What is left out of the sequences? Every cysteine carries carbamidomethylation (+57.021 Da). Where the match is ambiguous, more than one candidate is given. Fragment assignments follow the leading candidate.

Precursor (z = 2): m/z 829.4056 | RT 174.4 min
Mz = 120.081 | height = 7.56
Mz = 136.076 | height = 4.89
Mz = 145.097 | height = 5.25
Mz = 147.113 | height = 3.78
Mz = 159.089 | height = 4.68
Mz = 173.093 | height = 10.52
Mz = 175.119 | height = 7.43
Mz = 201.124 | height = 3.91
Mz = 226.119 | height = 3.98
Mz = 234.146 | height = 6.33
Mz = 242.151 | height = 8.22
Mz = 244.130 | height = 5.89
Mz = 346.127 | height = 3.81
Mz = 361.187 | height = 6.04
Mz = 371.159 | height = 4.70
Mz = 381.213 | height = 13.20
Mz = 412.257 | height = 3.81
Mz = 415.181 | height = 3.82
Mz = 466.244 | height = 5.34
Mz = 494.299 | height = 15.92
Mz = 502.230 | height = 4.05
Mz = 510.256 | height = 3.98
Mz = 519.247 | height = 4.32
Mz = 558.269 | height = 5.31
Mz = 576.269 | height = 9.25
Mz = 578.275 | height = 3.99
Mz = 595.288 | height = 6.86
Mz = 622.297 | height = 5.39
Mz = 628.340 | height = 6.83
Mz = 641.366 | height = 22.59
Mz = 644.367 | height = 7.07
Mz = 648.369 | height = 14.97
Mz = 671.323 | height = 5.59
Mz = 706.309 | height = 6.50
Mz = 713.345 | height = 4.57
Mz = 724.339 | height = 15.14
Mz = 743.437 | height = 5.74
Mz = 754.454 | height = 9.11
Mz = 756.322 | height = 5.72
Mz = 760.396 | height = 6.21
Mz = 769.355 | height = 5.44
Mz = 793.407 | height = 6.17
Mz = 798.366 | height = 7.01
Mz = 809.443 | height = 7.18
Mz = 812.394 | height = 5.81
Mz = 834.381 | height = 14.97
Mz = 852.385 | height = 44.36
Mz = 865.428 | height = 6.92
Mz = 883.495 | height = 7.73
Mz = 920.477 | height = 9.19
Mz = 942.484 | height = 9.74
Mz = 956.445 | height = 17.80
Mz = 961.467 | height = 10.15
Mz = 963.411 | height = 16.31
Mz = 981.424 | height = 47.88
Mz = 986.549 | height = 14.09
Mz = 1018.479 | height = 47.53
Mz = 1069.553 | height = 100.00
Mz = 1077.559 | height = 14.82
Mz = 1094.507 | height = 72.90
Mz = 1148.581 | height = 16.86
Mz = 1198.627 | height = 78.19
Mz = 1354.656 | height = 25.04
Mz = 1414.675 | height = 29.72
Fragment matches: 120.081 F immonium | 145.097 a2 | 147.113 y1 | 173.093 b2 | 226.119 b3-H2O | 234.146 y2 | 244.130 b3 | 346.127 int(SEE) | 381.213 y3 | 494.299 y4 | 519.247 int(EELF) | 641.366 y5 | 754.454 y6 | 883.495 y7 | 1069.553 y9 | 1414.675 y12
Top hit: TAASEEGEELFLFSK (confidence 99%)
Mods: none
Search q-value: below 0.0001
Measured neutral mass: 1656.797 Da
Probably mixed in: LQQLFNHTM(+15.99)FILEQEEYQR (3+, m/z 828.41): 175.119 y1 | 242.151 b2 | 466.244 y3 | 595.288 y4 | 852.385 y6 | 981.424 y7

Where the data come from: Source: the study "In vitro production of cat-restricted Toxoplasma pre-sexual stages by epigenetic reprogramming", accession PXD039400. Species in the dataset: Homo sapiens and Toxoplasma gondii RH. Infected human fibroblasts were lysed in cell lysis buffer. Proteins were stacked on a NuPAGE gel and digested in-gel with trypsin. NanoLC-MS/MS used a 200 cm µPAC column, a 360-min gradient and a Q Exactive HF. Conditions of this sample: strain: RH AP2XII-1 mAID / AP2XI-2 mAID; material: infected human foreskin fibroblast cells; genotype: AP2XII-1 and AP2XI-2 conditional double knockdown (auxin-inducible degron); treatment: indole-3-acetic acid (AP2 depletion); time: 48 h; medium: DMEM with 10% fetal bovine serum. Digest: trypsin. Mass spectrometer: Q Exactive HF.